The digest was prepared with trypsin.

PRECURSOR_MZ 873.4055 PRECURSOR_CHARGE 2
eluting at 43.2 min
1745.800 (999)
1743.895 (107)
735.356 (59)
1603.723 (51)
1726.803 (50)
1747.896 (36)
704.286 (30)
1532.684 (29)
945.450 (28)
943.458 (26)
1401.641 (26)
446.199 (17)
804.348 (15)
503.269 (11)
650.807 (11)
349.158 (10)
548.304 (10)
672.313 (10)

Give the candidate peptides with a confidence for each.
AAAMTEEVAHTMWAAR
Chance of being right: 99%

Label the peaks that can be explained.
446.199: b5
503.269: y4
650.807: y11^2
704.286: b7
735.356: y6
943.458: y8
1401.641: y12
1532.684: y13
1603.723: y14
1745.800: prec

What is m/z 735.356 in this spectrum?
mz=735.356; ion=y6; description=the last 6 residues (TMWAAR), charge 1+